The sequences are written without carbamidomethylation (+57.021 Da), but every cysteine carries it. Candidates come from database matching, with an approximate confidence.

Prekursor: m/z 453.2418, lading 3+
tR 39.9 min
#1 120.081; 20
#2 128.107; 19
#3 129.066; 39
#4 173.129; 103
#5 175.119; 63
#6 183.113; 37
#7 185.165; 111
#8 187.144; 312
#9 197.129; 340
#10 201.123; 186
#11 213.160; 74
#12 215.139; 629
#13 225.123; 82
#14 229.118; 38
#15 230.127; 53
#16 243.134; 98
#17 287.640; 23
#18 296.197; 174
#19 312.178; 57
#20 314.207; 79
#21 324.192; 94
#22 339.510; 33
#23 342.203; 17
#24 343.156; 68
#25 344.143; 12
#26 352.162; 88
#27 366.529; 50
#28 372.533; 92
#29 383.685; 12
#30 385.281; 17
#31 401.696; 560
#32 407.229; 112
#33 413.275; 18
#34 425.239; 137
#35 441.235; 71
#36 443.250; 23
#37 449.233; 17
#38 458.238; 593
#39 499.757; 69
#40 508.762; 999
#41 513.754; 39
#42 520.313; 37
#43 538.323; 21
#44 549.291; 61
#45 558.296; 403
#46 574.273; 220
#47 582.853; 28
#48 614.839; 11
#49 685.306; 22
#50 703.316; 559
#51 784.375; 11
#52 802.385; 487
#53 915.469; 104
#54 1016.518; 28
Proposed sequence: EIVTLVEDFHR
Probability correct: 0.99
PTMs: none; Precursor error: -0.1 ppm; Observed mass: 1356.704 Da
Assignments:
#1 120.081; 20 immonium F
#2 128.107; 19 none
#3 129.066; 39 none
#4 173.129; 103 internal VT-CO
#5 175.119; 63 y1
#6 183.113; 37 internal VT-H2O
#7 185.165; 111 internal IV-CO
#8 187.144; 312 none
#9 197.129; 340 none
#10 201.123; 186 internal VT
#11 213.160; 74 internal IV
#12 215.139; 629 a2
#13 225.123; 82 b2-H2O
#14 229.118; 38 internal VE
#15 230.127; 53 y3++
#16 243.134; 98 b2
#17 287.640; 23 y4++
#18 296.197; 174 none
#19 312.178; 57 y2
#20 314.207; 79 a3
#21 324.192; 94 b3-H2O
#22 339.510; 33 y8+++
#23 342.203; 17 b3
#24 343.156; 68 y5-H2O++
#25 344.143; 12 internal VED
#26 352.162; 88 y5++
#27 366.529; 50 none
#28 372.533; 92 y9+++
#29 383.685; 12 none
#30 385.281; 17 none
#31 401.696; 560 y6++
#32 407.229; 112 none
#33 413.275; 18 internal VTLV
#34 425.239; 137 b4-H2O
#35 441.235; 71 y3-H2O
#36 443.250; 23 b4
#37 449.233; 17 y7-H2O++
#38 458.238; 593 y7++
#39 499.757; 69 y8-H2O++
#40 508.762; 999 y8++
#41 513.754; 39 none
#42 520.313; 37 none
#43 538.323; 21 b5-H2O
#44 549.291; 61 y9-H2O++
#45 558.296; 403 y9++
#46 574.273; 220 y4
#47 582.853; 28 none
#48 614.839; 11 y10++
#49 685.306; 22 y5-H2O
#50 703.316; 559 y5
#51 784.375; 11 y6-H2O
#52 802.385; 487 y6
#53 915.469; 104 y7
#54 1016.518; 28 y8

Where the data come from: The sample: run type: standard. Acquired with HCD fragmentation. Source: synthetic peptides.